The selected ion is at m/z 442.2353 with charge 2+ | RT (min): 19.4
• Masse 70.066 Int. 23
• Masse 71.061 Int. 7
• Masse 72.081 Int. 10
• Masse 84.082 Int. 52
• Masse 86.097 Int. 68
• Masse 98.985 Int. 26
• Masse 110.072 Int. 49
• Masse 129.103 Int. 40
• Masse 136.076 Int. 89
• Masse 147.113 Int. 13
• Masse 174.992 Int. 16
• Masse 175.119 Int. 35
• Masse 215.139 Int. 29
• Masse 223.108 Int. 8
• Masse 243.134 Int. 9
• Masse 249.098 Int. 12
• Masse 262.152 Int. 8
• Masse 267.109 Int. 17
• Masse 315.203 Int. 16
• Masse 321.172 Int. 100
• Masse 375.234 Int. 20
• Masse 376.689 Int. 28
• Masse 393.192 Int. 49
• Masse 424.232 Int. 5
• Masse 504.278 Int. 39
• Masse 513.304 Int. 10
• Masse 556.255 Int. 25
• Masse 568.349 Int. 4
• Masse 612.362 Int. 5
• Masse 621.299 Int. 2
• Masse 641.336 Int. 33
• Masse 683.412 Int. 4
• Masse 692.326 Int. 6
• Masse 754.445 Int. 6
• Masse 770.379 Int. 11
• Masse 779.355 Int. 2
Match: IEHELSR
Probability correct: 0.99
Mods: none; Elemental formula: C37H62N12O13; Monoisotopic mass: 882.4559 Da; Share of listed intensity explained: 52%; From protein: Probable JmjC domain-containing histone demethylation protein 2C (Jmjd1c, Q69ZK6); Organism: Mus musculus
Annotation:
321.172: y5^2
86.097: L/I immonium
110.072: H immonium
504.278: y4
175.119: y1
641.336: y5
215.139: a2
376.689: y6-H2O^2
375.234: y3
267.109: int EH
249.098: int EH-H2O
770.379: y6
243.134: b2
262.152: y2

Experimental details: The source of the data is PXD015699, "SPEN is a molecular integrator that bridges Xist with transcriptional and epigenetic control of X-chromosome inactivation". The sample comes from Mus musculus. Experimental condition: material: nuclear extract; extract: GFP-trap immunoprecipitate. Peptides were produced with trypsin as the protease. Precursors were fragmented using HCD; instrument: Q Exactive HF-X.